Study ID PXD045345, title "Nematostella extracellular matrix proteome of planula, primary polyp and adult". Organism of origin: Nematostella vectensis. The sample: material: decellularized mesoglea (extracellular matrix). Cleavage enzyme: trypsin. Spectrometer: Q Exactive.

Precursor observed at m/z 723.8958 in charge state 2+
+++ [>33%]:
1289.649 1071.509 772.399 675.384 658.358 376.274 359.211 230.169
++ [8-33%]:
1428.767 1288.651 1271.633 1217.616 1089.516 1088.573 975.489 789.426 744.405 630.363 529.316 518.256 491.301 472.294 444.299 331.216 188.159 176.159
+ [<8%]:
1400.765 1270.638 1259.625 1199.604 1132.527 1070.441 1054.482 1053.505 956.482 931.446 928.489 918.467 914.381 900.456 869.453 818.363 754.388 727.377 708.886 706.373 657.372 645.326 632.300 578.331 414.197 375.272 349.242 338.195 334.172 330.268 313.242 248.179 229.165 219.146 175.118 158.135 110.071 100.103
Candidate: (tmt)-ELGENPSDK(tmt)
Posterior probability: 99%
Modifications: a TMT 6/10/11-plex tag on the N-terminus and a TMT 6/10/11-plex tag on K9 | Error: +0.2 ppm | Backbone bonds with an ion: 8 of 8 | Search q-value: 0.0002 | Protein match: EF-hand domain-containing protein (NEMVEDRAFT_v1g247005, A7SRU9) | Protein positions: 35-43 | Residues the ladder does not order: none
Fragment matches: y1 = 376.274, y2 = 491.301, y3 = 578.331, y4 = 675.384, y4 2+ = 338.195, y5 = 789.426, y6 = 918.467, y7 = 975.489, y8 = 1088.573, b1 = 359.211, b2 = 472.294, b3 = 529.316, b4 = 658.358, b5 = 772.399, b6 = 869.453, b7 = 956.482, b8 = 1071.509, y4-H2O = 657.372, y6-H2O = 900.456, b5-H2O = 754.388, b8-H2O = 1053.505, b8-NH3 = 1054.482, a1 = 331.216, a2 = 444.299, a4 = 630.363, a5 = 744.405, a7 = 928.489, internal-LGEN = 414.197, whole tag = 230.169